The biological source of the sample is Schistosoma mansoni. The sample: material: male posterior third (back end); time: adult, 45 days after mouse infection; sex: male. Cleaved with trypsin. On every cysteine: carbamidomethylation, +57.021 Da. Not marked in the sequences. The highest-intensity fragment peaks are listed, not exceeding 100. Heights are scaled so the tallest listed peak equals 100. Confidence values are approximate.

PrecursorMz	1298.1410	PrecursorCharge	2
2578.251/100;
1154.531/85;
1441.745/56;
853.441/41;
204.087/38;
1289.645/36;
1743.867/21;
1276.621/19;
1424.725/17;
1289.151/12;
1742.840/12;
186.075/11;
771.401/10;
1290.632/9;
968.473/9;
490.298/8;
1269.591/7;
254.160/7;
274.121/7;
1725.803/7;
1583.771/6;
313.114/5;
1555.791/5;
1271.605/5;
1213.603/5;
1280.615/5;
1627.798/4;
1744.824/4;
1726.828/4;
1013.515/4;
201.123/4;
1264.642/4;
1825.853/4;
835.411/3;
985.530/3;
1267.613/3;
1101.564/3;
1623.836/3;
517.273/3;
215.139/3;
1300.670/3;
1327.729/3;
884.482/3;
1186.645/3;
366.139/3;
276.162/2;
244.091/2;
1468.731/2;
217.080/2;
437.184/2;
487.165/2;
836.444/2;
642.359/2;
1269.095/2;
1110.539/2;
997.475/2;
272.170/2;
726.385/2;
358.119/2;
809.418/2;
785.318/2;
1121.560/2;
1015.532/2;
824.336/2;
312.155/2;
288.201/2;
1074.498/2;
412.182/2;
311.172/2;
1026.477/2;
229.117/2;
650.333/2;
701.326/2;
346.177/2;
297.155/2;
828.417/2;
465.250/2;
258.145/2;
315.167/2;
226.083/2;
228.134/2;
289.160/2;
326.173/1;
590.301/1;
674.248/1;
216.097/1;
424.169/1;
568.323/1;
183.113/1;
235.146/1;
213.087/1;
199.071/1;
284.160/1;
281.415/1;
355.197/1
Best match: RPSTTVEIESLIDGEDFSETLTR (90%)
Modifications: none
Chemical formula: C110H179N29O43
Mass error: -1.4 ppm
Source protein: Putative heat shock protein 70 (Hsp70) (G4V910)
Residues: 298-320
Neutral mass: 2594.267 Da
Fragment ions: 1154.531 [y10+] | 1441.745 [b13+] | 853.441 [y7+] | 1289.645 [precursor-NH3++] | 1424.725 [b13-NH3+] | 1289.151 [precursor-H2O++] | 1742.840 [b16+] | 771.401 [b7+] | 968.473 [y8+] | 490.298 [y4+] | 254.160 [b2+] | 1725.803 [b16-NH3+] | 1627.798 [b15+] | 1013.515 [b9+] | 201.123 [internal-TV] | 985.530 [a9+] | 215.139 [internal-TL] | 884.482 [b8+] | 276.162 [y2+] | 217.080 [internal-ES] | 642.359 [b6+] | 229.117 [internal-VE] | 183.113 [internal-TV-H2O] | 199.071 [internal-ES-H2O]